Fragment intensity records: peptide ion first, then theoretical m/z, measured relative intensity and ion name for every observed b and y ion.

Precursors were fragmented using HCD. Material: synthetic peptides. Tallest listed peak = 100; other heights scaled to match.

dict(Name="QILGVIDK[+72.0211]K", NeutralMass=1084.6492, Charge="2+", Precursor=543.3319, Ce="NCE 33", mzs=[347.229,731.430,844.514,575.340,462.256,242.150,674.408,147.113,355.234,957.598,337.708,422.761,412.255,511.324,939.551,288.174], intensities=[100,94,89,66,46,25,19,11,5,5,2,2,2,2,1,1], ann=["y2","y6","y7","y4","y3","b2","y5","y1","b3","y8","y5++","y7++","b4","b5","b8","y4++"])

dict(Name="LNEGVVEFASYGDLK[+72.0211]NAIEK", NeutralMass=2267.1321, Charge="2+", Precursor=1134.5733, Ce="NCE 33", mzs=[1309.663,1059.568,1380.701,574.320,228.134,887.520,1222.631,774.436,1527.769,1755.880,1656.812,414.198,460.277,513.267,357.177,276.155,147.113,389.239,1002.547,741.378,956.489,612.335], intensities=[100,77,76,73,64,52,52,50,47,39,37,37,36,32,30,30,26,25,9,7,6,6], ann=["y11","y9","y12","y5","b2","y7","y10","y6","y13","y15","y14","b4","y4","b5","b3","y2","y1","y3","y8","b7","y17++","b6"])

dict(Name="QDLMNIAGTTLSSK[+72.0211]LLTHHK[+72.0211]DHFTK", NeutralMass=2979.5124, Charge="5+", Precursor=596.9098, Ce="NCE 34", mzs=[911.976,602.260,357.177,968.518,868.460,724.886,283.148,1019.042,715.344,532.288,488.217,668.344,824.944,608.320,1121.549,147.113,244.093,611.802,984.490,561.278,1222.596,424.219,395.229,847.431,248.160,713.380,646.014,679.697,1335.680,732.387,647.315,579.309,1293.653,492.749], intensities=[100,77,41,37,28,24,23,21,19,19,19,17,16,15,15,14,14,13,13,11,11,11,11,11,9,8,8,7,7,7,7,6,5,5], ann=["y14++","b5","b3","y15++","y13++","y11++","y6+++","y16++","b6","y4","b4","y10++","y12++","y14+++","y8","y1","b2","y9++","y7","y8++","y9","y6++","y3","y6","y2","y17+++","y15+++","y16+++","y10","y18+++","y5","y13+++","b22++","y7++"])

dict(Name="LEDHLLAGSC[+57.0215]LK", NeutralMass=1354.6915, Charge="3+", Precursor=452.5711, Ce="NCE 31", mzs=[147.113,564.281,635.318,495.220,621.811,748.402,557.290,260.197,608.304,243.134,861.486,358.161,318.163,499.776,721.388,507.260,304.656,248.114,605.300,792.425,282.644], intensities=[100,28,26,20,19,18,15,14,8,8,6,5,5,5,4,3,3,2,1,1,1], ann=["y1","y5","y6","b4","y11++","y7","y10++","y2","b5","b2","y8","b3","y6++","y9++","b6","y4","b5++","b4++","b11++","b7","y5++"])